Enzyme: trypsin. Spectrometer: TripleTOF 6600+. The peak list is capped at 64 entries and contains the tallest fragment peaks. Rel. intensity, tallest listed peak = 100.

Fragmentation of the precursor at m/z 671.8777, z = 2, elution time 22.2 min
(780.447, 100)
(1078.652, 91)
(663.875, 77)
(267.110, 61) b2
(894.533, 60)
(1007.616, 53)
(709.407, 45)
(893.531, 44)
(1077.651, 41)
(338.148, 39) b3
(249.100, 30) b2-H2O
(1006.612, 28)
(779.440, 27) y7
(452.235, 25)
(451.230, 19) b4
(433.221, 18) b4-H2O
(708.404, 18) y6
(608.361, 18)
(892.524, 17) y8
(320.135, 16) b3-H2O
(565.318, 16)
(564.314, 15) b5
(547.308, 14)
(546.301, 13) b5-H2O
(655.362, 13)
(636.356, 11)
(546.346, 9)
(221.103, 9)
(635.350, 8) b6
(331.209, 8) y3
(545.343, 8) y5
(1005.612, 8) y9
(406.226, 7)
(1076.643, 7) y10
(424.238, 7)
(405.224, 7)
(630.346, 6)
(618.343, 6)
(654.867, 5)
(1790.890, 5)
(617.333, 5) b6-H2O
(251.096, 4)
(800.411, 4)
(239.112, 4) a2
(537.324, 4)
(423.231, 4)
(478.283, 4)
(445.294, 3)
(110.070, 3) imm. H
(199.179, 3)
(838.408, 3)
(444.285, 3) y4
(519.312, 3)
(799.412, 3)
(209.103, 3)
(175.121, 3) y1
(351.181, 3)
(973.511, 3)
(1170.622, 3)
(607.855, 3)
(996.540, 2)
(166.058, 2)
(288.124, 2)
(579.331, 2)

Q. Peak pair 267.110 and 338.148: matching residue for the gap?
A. The spacing of 71.038 matches alanine (A), whose residue mass is 71.037.

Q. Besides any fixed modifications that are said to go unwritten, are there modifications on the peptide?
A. No, none to report.

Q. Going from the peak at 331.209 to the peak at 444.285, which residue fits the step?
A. The interval measures 113.076 and matches leucine or isoleucine (L/I), residue mass 113.084.

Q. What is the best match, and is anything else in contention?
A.
  EHALLAYTLGVR [99%]